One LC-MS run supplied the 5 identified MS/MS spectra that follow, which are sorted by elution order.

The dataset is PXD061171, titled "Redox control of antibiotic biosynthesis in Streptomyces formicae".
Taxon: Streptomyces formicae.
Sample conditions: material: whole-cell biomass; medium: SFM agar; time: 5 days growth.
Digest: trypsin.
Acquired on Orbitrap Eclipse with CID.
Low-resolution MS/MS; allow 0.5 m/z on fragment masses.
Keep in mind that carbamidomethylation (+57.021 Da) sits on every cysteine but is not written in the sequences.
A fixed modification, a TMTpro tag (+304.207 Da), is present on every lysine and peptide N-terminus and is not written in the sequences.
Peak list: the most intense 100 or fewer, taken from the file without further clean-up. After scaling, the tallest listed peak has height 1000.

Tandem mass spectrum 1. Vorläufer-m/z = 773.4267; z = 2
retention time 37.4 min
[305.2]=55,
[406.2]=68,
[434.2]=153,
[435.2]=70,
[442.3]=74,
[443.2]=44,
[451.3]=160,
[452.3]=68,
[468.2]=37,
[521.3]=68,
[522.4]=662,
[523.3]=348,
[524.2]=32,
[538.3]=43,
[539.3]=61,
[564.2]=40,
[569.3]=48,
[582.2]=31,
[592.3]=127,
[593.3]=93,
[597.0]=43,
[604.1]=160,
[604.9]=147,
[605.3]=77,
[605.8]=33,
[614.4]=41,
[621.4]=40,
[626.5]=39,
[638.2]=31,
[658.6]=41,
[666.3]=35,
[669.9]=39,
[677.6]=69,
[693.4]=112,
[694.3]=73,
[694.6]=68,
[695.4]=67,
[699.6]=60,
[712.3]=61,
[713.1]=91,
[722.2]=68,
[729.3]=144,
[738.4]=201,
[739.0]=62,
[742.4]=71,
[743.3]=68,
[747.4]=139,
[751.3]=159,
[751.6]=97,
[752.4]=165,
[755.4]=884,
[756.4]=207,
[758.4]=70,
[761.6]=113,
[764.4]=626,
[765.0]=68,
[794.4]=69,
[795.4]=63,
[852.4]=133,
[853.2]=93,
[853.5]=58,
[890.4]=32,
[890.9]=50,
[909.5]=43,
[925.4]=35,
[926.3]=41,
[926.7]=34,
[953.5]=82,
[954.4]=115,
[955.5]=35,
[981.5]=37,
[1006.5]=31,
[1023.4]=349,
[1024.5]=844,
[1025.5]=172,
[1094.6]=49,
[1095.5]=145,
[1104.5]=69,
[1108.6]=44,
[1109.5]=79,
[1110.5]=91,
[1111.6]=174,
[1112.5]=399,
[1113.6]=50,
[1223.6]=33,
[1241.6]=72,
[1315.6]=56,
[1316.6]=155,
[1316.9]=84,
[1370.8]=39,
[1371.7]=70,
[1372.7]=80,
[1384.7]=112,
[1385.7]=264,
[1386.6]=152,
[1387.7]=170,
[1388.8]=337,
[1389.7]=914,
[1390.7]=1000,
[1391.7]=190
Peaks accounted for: y1 (451.3); y2 (522.4); y5 (751.3); y6 (852.4); y7 (953.5); y8 (1024.5); y9 (1111.6); b1 (434.2); b2 (521.3); b3 (592.3); b4 (693.4); b5 (794.4); b8 (1023.4); y8-18 (1006.5); b7-18 (890.4); a1 (406.2); a3 (564.2); y1+i (452.3); y6+i (853.2); y8+i (1025.5)
First choice: ESATTGGDAK via the M+1 peak 0.90
PTMs: only the fixed ones
Chemical formula: C52[13C]14H111N13[15N]4O24
Calculated mass: 1543.8339 Da
Intensity explained: 26%
Neutral mass: 1544.839 Da (M+1 peak)

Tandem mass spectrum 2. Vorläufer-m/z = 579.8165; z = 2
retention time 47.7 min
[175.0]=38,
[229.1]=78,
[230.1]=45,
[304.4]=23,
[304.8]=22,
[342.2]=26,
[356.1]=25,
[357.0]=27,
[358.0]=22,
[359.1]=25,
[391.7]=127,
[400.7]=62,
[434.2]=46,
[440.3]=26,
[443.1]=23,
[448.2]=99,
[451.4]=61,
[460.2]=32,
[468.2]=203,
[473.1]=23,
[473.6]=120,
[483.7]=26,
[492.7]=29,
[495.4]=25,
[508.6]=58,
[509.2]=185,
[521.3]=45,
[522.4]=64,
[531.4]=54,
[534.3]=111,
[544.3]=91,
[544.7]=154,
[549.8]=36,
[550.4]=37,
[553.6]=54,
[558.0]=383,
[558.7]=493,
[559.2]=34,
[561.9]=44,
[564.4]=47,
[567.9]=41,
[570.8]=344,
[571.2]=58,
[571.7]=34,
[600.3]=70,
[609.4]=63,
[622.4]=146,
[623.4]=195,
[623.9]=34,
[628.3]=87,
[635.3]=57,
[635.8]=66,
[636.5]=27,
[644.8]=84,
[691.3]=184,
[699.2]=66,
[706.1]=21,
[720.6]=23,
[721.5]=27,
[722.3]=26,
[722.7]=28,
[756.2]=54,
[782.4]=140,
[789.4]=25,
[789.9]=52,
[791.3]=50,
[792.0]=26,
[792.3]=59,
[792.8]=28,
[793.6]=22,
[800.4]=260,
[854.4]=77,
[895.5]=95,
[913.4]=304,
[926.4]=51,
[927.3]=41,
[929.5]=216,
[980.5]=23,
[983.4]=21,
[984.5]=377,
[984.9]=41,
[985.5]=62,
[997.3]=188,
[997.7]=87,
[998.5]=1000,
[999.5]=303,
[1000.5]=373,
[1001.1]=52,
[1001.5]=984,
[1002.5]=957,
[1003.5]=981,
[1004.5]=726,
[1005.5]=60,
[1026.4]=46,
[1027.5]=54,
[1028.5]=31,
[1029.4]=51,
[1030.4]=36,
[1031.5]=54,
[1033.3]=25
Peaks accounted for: y1 (175.0); y3 (359.1); y4 (460.2); y6 (691.3); b1 (468.2); b2 (628.3); b3 (699.2); b4 (800.4); b5 (913.4); b6 (984.5); y2-17 (229.1); y3-17 (342.2); b4-18 (782.4); b5-18 (895.5); a1 (440.3); a2 (600.3); precursor-18^2 (570.8)
First choice: YCATIAR 0.90
PTMs: only the fixed ones
Chemical formula: C44[13C]7H84N12[15N]2O14S
Calculated mass: 1157.6188 Da
Intensity explained: 18%
Taxon: Streptomyces formicae
Neutral mass: 1157.618 Da

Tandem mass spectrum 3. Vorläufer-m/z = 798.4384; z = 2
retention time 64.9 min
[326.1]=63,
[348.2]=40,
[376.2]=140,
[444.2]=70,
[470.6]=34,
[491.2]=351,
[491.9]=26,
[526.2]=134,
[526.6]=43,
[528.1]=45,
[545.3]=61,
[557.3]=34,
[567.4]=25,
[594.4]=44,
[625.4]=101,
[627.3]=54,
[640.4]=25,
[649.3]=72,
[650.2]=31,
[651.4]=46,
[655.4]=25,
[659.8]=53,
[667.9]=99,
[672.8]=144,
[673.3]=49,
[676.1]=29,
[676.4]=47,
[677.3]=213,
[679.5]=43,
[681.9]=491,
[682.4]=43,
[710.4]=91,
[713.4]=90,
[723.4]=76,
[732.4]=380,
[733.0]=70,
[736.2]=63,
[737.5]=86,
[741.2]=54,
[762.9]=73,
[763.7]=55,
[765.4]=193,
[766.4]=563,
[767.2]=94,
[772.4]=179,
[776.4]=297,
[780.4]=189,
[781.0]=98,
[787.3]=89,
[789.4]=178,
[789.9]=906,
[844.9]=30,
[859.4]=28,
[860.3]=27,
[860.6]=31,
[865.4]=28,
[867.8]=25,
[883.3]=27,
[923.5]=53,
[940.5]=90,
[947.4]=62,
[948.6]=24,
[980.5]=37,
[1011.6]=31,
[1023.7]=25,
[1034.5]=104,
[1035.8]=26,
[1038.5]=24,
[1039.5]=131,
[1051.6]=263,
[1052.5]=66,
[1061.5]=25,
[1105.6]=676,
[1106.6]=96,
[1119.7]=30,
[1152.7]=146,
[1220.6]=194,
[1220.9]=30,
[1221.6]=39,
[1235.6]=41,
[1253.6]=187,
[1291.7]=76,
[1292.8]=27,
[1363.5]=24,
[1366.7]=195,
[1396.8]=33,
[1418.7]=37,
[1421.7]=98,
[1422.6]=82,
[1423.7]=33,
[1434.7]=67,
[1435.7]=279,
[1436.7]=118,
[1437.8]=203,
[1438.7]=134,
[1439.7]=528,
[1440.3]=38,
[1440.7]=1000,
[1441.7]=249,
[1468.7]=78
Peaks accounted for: y4 (444.2); y5 (557.3); y7 (713.4); y9 (947.4); y10 (1034.5); y11 (1105.6); y12 (1220.6); b1 (376.2); b2 (491.2); b4 (649.3); b6 (883.3); b7 (940.5); b8 (1039.5); b9 (1152.7); b10 (1253.6); b12 (1421.7); y3-17 (326.1); b6-18 (865.4); b10-18 (1235.6); precursor-18^2 (789.4); b4+i (650.2); y9+i (948.6); y11+i (1106.6); b12+i (1422.6)
First choice: ADASSFGVITPAR 0.99
PTMs: only the fixed ones
Chemical formula: C64[13C]7H115N17[15N]2O22
Calculated mass: 1594.8640 Da
Intensity explained: 24%
Taxon: Streptomyces formicae
Neutral mass: 1594.862 Da

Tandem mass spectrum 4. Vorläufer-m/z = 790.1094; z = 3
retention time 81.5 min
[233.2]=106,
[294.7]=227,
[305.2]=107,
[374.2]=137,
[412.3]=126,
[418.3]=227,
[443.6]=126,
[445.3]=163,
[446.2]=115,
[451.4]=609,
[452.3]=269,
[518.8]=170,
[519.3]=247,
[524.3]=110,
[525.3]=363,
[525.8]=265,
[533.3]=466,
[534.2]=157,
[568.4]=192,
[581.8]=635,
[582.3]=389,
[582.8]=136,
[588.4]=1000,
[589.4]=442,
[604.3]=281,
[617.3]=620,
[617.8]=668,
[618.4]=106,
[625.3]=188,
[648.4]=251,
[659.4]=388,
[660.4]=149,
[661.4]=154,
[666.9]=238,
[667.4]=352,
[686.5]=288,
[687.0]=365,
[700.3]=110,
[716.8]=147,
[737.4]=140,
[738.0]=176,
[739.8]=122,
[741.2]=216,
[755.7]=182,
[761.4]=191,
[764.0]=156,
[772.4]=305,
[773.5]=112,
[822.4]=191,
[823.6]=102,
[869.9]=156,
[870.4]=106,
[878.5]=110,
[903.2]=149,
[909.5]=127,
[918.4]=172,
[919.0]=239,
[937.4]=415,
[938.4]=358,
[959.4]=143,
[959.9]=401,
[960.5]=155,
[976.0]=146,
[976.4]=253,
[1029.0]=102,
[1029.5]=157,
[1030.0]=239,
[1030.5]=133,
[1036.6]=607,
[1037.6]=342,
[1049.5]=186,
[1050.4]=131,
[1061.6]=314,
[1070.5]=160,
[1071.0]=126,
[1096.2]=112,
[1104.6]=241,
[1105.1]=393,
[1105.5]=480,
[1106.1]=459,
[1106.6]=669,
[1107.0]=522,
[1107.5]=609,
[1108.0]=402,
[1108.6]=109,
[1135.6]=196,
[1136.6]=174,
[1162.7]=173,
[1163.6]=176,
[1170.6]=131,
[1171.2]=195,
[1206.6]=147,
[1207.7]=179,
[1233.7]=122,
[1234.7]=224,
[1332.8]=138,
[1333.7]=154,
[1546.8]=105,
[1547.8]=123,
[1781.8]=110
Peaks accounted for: y1 (451.4); y2 (588.4); y2^2 (294.7); y3 (659.4); y4 (822.4); y5 (937.4); y6 (1036.6); y6^2 (518.8); y7 (1135.6); y7^2 (568.4); y8 (1206.6); y14^2 (919.0); y15^2 (976.0); b1 (418.3); b2 (533.3); b4 (661.4); b7 (1049.5); b7^2 (525.3); b8 (1162.7); b8^2 (581.8); b9 (1233.7); b9^2 (617.8); b10 (1332.8); b10^2 (666.9); b12 (1546.8); b15^2 (959.9); b5-17 (772.4); b3 or y8^2 (604.3); b2+i (534.2); y2+i (589.4); b5-17+i (773.5); y4+i (823.6); y6+i (1037.6); b7+i (1050.4); y7+i (1136.6); b12+i (1547.8)
First choice: IDAGQPYLAVVDYAHK 0.99
PTMs: only the fixed ones
Chemical formula: C97[13C]14H172N22[15N]4O30
Calculated mass: 2367.3084 Da
Intensity explained: 43%
Taxon: Streptomyces formicae
Neutral mass: 2367.306 Da

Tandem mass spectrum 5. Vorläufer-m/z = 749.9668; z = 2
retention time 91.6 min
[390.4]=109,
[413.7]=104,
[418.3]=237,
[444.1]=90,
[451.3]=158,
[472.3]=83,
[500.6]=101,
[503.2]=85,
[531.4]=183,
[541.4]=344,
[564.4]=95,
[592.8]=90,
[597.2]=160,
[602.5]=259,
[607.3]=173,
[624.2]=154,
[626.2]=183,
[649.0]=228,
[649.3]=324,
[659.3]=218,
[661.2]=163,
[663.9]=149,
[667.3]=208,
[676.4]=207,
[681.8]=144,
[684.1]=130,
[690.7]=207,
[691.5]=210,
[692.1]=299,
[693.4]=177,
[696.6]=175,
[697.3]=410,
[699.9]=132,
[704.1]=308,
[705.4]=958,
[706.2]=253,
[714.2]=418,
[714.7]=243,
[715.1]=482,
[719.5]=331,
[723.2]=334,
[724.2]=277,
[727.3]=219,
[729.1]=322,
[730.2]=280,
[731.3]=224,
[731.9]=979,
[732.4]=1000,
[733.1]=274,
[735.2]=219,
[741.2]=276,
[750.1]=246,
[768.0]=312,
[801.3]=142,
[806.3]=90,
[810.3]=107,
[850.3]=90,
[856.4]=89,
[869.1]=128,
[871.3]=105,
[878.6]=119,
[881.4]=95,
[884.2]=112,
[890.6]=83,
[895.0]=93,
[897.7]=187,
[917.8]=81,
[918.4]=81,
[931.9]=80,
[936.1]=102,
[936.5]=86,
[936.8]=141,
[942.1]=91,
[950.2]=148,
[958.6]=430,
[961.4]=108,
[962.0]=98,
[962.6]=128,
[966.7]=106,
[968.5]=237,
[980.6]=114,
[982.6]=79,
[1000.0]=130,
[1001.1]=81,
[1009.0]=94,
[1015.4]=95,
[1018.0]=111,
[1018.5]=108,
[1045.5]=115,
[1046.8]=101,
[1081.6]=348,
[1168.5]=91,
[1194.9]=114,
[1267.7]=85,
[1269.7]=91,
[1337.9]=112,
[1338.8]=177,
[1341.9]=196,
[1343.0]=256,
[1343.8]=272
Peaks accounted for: y5 (541.4); y7 (727.3); y9 (897.7); y10 (968.5); y11 (1081.6); b1 (418.3); b2 (531.4); b3 (602.5); b4 (659.3); b7 (958.6); b10 (1267.7); a1 (390.4); precursor-18^2 (741.2)
First choice: LLAGIGEPLVGR 0.90
PTMs: only the fixed ones
Chemical formula: C62[13C]7H120N16[15N]2O18
Calculated mass: 1497.9204 Da
Intensity explained: 16%
Neutral mass: 1497.919 Da